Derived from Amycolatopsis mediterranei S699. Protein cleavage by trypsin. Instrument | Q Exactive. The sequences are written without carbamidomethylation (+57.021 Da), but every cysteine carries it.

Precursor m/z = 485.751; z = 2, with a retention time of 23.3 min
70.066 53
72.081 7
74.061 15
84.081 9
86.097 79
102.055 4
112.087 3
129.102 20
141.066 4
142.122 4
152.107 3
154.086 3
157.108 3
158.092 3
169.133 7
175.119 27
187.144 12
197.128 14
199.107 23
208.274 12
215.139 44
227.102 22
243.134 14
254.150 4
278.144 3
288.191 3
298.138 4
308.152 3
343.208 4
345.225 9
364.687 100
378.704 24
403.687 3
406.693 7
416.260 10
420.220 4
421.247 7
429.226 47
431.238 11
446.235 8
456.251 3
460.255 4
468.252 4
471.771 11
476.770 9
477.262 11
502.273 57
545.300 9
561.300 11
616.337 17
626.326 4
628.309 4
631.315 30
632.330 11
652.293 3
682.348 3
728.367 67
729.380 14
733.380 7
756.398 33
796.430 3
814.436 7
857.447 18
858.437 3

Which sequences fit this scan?
LEPEAAQGR, almost certain, 99%

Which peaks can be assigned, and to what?
imm. P at 70.066, imm. L/I at 86.097, imm. E at 102.055, imm. R-NH3 at 112.087, y1-H2O at 157.108, y1-NH3 at 158.092, y1 at 175.119, EP-CO internal at 199.107, a2 at 215.139, EP internal at 227.102, b2 at 243.134, PEA internal at 298.138, y7(2+) at 364.687, y4 at 431.238, y5 at 502.273, y6 at 631.315, y7 at 728.367